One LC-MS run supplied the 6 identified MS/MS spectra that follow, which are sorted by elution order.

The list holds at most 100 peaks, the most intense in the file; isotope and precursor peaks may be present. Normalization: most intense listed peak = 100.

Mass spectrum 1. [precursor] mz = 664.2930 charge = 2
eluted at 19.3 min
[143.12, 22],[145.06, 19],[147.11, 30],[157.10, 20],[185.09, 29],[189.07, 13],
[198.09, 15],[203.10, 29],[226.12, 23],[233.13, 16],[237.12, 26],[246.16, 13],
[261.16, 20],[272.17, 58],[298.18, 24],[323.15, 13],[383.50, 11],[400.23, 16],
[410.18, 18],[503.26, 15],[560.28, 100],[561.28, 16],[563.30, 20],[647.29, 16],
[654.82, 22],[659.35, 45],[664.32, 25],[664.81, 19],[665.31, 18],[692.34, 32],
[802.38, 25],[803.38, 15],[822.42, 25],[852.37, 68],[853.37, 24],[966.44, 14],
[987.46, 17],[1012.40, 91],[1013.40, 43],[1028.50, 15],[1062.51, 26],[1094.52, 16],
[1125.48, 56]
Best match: TTLC[Carbamidomethyl]C[Carbamidomethyl]EYQPR, high
Peak identities:
  185.09 b2-H2O
  203.10 b2
  226.12 int(QP)
  272.17 y2
  298.18 b3-H2O
  400.23 y3
  563.30 y4
  692.34 y5
  852.37 y6
  853.37 y6 isotope
  1012.40 y7
  1013.40 y7 isotope
  1125.48 y8

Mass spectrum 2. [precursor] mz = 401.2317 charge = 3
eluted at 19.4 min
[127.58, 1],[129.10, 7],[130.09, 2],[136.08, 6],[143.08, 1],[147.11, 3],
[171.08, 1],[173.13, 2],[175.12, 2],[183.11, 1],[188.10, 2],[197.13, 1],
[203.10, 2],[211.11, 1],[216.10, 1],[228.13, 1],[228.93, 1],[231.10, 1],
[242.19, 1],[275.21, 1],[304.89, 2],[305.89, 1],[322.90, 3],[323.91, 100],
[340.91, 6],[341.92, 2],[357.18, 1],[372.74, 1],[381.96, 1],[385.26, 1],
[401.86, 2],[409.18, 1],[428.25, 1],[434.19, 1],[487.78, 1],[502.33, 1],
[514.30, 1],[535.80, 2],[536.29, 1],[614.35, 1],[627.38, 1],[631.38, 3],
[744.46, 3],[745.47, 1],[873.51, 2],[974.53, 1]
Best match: INTELENIKK, fairly high
Peak identities:
  129.10 y1-H2O
  130.09 y1-NH3
  147.11 y1
  211.11 b2-NH3
  228.13 b2
  275.21 y2
  372.74 y6++
  428.25 y7-H2O++
  487.78 y8++
  502.33 y4
  535.80 y9-H2O++
  536.29 y9-NH3++
  614.35 y5-NH3
  631.38 y5
  744.46 y6
  745.47 y6 isotope
  873.51 y7

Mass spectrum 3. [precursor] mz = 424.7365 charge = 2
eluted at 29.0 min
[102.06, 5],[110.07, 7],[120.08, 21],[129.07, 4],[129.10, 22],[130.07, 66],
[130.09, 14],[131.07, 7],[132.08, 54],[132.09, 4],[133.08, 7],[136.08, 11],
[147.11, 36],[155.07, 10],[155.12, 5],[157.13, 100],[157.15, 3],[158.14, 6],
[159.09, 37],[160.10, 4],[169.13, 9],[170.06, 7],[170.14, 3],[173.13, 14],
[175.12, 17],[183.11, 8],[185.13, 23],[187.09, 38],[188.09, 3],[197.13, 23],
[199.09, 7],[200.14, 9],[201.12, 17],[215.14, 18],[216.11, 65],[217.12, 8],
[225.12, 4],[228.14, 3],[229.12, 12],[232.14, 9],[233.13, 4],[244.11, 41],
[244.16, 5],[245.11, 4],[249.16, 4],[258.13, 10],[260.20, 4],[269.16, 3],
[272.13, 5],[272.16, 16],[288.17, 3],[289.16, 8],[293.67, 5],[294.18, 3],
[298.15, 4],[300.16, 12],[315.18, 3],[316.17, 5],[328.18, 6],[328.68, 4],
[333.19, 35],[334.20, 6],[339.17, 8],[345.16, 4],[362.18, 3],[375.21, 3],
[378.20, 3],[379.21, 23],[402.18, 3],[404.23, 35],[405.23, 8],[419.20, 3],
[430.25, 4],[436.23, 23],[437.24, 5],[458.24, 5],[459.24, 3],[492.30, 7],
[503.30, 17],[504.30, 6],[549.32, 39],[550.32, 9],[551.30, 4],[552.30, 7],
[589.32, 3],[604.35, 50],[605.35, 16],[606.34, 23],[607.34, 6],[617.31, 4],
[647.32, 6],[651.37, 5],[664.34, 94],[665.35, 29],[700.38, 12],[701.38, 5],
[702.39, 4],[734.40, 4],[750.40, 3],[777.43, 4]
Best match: ALDLFNR, high
Peak identities:
  120.08 F immonium
  157.13 a2
  158.14 a2 isotope
  175.12 y1
  185.13 b2
  272.16 a3
  289.16 y2
  300.16 b3
  375.21 int(LFN)
  419.20 y3-NH3
  436.23 y3
  437.24 y3 isotope
  549.32 y4
  550.32 y4 isotope
  647.32 y5-NH3
  664.34 y5
  665.35 y5 isotope
  777.43 y6

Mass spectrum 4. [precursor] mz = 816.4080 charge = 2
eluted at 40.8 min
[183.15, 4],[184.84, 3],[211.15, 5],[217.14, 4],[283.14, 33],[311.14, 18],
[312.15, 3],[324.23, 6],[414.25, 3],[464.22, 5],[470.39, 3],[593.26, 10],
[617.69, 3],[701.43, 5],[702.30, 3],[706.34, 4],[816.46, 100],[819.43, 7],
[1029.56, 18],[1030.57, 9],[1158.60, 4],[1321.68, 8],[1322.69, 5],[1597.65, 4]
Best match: YFYEPILIEAMDK, high
Peak identities:
  183.15 int(PI-CO)
  211.15 int(PI)
  283.14 a2
  311.14 b2
  312.15 b2 isotope
  324.23 int(PIL)
  464.22 y4
  593.26 y5
  706.34 y6
  819.43 y7
  1029.56 y9
  1030.57 y9 isotope
  1158.60 y10
  1321.68 y11
  1322.69 y11 isotope

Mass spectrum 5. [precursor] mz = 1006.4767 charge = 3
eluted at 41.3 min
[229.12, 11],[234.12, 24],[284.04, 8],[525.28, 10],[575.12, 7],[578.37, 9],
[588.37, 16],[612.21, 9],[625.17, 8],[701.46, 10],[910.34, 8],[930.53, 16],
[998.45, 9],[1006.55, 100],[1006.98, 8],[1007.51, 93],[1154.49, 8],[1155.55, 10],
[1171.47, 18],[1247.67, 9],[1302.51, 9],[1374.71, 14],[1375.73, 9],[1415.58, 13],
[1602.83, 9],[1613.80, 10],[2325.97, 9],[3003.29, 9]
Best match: NFDDNDEHLAMIDIDTDINDISLIQK, fairly high
Peak identities:
  229.12 int(ID)
  234.12 a2
  588.37 y5
  701.46 y6
  930.53 y8
  1171.47 b10
  1302.51 b11
  1374.71 y12
  1415.58 b12
  1602.83 y14

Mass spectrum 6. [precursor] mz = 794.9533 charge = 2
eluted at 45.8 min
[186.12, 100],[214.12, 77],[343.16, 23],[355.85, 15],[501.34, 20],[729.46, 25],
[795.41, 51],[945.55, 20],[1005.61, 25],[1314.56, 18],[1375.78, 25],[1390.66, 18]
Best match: NVELQYIIDILQK, fairly high
Peak identities:
  186.12 a2
  214.12 b2
  343.16 b3
  501.34 y4
  729.46 y6
  1375.78 y11

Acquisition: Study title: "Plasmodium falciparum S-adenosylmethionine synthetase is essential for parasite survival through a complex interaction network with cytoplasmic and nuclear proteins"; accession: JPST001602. Sample conditions: organism: Plasmodium falciparum; strain: NF54; extract: streptavidin pull-down of biotinylated proteins; method: nanoLC-MS/MS Orbitrap Exploris 480 DDA positive mode. Protease for the digest: trypsin. Spectra were acquired by HCD fragmentation.